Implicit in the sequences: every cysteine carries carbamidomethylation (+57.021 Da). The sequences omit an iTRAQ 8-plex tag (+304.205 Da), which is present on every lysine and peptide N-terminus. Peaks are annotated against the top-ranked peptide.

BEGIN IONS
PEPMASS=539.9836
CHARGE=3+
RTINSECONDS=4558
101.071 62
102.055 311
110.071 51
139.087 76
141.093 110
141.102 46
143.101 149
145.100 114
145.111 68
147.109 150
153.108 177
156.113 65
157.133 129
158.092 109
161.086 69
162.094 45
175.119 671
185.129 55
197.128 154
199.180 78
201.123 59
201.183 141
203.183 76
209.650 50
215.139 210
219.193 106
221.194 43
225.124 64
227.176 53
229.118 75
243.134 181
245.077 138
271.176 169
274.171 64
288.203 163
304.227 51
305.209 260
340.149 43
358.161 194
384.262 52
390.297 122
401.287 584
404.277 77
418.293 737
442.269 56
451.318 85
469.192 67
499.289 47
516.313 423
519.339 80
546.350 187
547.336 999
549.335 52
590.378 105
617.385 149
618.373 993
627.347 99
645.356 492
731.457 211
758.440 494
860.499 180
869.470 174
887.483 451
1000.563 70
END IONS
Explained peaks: 547.336 [b2]; 618.373 [b3]; 418.293 [b1]; 175.119 [y1]; 401.287 [y3]; 758.440 [y6]; 645.356 [y5]; 887.483 [y7]; 516.313 [y4]; 102.055 [imm(E)]; 731.457 [b4]; 215.139 [internal IE-CO]; 358.161 [internal LED]; 243.134 [internal IE]; 860.499 [b5]; 869.470 [y7-H2O]; 271.176 [y2-NH3]; 288.203 [y2]; 245.077 [internal ED]; 157.133 [internal AI-CO]; 390.297 [a1]; 158.092 [y1-NH3]; 590.378 [a3]; 627.347 [y5-H2O]; 519.339 [a2]; 199.180 [internal LL-CO]; 229.118 [internal DL]; 1000.563 [y8]; 225.124 [internal IE-H2O]; 201.123 [internal DL-CO]; 185.129 [internal AI]; 227.176 [internal LL]; 384.262 [y3-NH3]; 499.289 [y4-NH3]; 340.149 [internal LED-H2O]
Proposed peptide: IQ[Deamidated]AIELEDLLR
Confidence in the match: near certain
Formula: C65[13C]7H124N17[15N]O23
Calculated monoisotopic mass: 1616.9292 Da
Precursor error: -0.1 ppm
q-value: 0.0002
Protein: Biglycan (BGN, P21810)
Position in protein: 241-251
Observed mass: 1616.929 Da
Order not fixed by the main ion series: none

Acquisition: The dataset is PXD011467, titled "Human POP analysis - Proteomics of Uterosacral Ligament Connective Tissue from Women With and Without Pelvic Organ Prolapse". Species sampled: Homo sapiens. Experimental condition: material: uterosacral ligament connective tissue. Proteins were proteolysed with trypsin. Note that the instrument was Q Exactive.